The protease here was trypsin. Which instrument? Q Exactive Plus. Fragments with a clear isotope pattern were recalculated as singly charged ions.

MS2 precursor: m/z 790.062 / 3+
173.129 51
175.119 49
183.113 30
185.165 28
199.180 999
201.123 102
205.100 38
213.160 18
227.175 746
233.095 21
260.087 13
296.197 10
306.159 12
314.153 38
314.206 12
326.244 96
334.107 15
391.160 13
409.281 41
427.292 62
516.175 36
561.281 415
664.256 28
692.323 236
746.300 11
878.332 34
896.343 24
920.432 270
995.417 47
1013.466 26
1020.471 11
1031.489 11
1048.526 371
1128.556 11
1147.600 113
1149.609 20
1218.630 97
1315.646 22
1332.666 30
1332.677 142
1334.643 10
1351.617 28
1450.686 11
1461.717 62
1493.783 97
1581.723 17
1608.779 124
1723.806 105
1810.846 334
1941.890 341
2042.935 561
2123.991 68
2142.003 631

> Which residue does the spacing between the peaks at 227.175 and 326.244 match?
Subtraction gives 99.069, which matches the residue mass of valine (V) (99.068).

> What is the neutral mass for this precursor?
Mass (neutral) 2367.164 Da, computed as (m/z − 1.00728) × 3.

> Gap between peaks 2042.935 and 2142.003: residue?
Observed difference: 99.068. Matching residue: valine (V). Residue mass: 99.068.

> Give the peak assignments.
m/z 175.119: y1 +R
m/z 306.159: y2 +M
m/z 561.281: y5 +PSA
m/z 692.323: y6 +M
m/z 920.432: y8 +EV
m/z 1048.526: y9 +K
m/z 1147.600: y10 +V
m/z 1218.630: y11 +A
m/z 1332.677: y12 +N
m/z 1461.717: y13 +E
m/z 1608.779: y14 +F
m/z 1723.806: y15 +D
m/z 1810.846: y16 +S
m/z 1941.890: y17 +M
m/z 2042.935: y18 +T
m/z 2142.003: y19 +V
m/z 227.175: b2 +LI
m/z 326.244: b3 +V
m/z 427.292: b4 +T
m/z 1315.646: y12-17
m/z 1013.466: y18-17^2
m/z 2123.991: y19-18
m/z 409.281: b4-18
m/z 199.180: a2
m/z 173.129: int(VT-28)
m/z 183.113: int(VT-18)
m/z 185.165: int(IV-28)
m/z 201.123: int(VT)
m/z 205.100: int(TM-28)
m/z 213.160: int(IV)
m/z 233.095: int(TM)
m/z 296.197: int(IVT-18)
m/z 314.206: int(IVT)
m/z 334.107: int(MSD)
m/z 391.160: int(FEN)

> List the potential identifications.
LIVTMSDFENAVKEVMPSAMR (confidence 99%)

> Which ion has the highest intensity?
m/z 199.180: a2, the first 2 residues (LI), charge 1+, minus CO.

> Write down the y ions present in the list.
y1, y2, y5, y6, y8, y9, y10, y11, y12, y13, y14, y15, y16, y17, y18 and y19.

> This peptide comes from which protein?
AAA family ATPase, CDC48 subfamily protein (cdc48-6, A0A060HU21), residues 418 to 438.

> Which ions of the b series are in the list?
b2, b3 and b4.